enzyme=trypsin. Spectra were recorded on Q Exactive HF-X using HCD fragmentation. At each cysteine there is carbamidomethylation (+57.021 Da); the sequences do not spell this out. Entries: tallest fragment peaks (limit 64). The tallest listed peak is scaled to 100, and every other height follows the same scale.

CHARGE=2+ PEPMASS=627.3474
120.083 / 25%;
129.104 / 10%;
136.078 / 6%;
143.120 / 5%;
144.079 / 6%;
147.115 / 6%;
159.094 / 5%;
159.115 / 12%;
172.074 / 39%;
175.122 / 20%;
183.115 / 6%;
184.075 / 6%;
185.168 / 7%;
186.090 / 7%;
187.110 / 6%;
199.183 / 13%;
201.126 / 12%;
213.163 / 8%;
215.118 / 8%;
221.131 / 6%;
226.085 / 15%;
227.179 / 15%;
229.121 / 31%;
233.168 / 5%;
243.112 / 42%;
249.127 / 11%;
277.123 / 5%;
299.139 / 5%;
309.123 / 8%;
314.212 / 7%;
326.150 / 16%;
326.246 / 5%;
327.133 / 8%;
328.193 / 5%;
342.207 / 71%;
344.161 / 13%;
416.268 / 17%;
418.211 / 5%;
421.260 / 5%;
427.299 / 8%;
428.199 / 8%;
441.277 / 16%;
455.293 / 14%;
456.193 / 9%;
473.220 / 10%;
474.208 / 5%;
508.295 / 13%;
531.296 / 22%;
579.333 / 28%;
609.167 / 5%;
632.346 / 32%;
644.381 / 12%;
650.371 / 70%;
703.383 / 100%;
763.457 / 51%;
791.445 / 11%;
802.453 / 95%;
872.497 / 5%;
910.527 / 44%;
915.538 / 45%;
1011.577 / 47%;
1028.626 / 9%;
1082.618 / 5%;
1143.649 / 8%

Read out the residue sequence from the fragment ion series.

Taking the precursor at m/z 627.3474 with its charge of 2+, we get a neutral mass of 1252.680 Da.

y series, C-terminal residue first, counted from water plus a proton (19.018):
y1 175.122: +156.104 = R
y3 421.260: +246.138 = perhaps F + V (order unknown)
y4 508.295: +87.035 = S
y5 579.333: +71.038 = A
y6 650.371: +71.038 = A
y7 763.457: +113.086 = L/I
y8 910.527: +147.070 = F
y9 1011.577: +101.050 = T
y10 1082.618: +71.041 = A
Mass difference, last y ion to MH+: 171.07 = perhaps G + N (order unknown)

From the N-terminus, the b series, with one proton (1.007) as its origin:
b2 172.074: +171.067 = perhaps G + N (order unknown)
b3 243.112: +71.038 = A
b4 344.161: +101.049 = T

Result: <gap 171.067>ATFLAAS<gap 246.138>R, incomplete where a mass is shown. Each L may be isoleucine.

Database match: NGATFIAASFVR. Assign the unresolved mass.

The gap of 171.067 is NG, calculated 171.064.
The gap of 246.138 is FV, calculated 246.137.
The whole peptide comes to 1252.656 Da, against 1252.680 measured.

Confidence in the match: secure, 99%
Ions assigned: {"120.083": "imm F", "144.079": "a2", "172.074": "b2", "175.122": "y1", "215.118": "a3", "221.131": "internal-TF-28", "226.085": "b3-17", "243.112": "b3", "249.127": "internal-TF", "326.150": "b4-18", "327.133": "b4-17", "344.161": "b4", "421.260": "y3", "473.220": "b5-18", "474.208": "b5-17", "508.295": "y4", "579.333": "y5", "650.371": "y6", "763.457": "y7", "910.527": "y8", "1011.577": "y9", "1082.618": "y10"}